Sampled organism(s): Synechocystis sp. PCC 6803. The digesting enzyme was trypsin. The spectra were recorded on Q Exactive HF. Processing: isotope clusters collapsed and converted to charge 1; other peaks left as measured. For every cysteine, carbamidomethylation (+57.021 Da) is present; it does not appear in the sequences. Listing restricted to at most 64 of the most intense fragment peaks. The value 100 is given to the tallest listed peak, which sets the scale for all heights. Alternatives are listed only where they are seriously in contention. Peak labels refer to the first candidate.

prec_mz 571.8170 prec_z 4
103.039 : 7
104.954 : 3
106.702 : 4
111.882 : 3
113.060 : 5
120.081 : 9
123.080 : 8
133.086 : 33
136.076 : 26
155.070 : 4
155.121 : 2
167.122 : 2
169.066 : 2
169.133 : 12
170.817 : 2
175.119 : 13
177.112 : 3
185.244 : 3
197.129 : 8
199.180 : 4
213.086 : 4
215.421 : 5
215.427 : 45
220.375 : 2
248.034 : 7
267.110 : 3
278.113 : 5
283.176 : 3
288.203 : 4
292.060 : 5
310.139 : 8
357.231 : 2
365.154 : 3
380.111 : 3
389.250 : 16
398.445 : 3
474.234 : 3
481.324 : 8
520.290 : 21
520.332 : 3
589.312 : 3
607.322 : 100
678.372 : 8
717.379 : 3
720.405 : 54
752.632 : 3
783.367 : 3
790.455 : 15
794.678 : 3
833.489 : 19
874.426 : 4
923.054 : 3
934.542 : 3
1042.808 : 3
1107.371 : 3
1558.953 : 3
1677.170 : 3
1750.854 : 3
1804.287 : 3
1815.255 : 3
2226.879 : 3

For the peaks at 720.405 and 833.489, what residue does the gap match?
The step is 113.084; leucine or isoleucine (L/I) has residue mass 113.084 and matches it.

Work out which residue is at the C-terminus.
R, that is, arginine.

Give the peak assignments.
175.119: y1 | 288.203: y2 | 389.250: y3 | 520.290: y4 | 607.322: y5 | 720.405: y6 | 833.489: y7 | 934.542: y8 | 481.324: b4 | 790.455: b7 | 589.312: y5-H2O | 717.379: b13-H2O^2 | 169.133: PV-CO internal | 197.129: PV internal | 213.086: PD internal | 278.113: YN internal | 310.139: PPD internal | 474.234: PVYN internal | 136.076: Imm-Y

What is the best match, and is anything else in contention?
KRPVPPDPVYNSTLLSMTIR (confidence 99%)

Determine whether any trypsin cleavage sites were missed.
1 (after K1).

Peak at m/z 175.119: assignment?
You are looking at y1 at m/z 175.119, which corresponds to the last residue (R), charge 1+.

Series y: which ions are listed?
y1, y2, y3, y4, y5, y6, y7 and y8.

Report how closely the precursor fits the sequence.
Theoretical m/z 571.8175; mass error -0.9 ppm.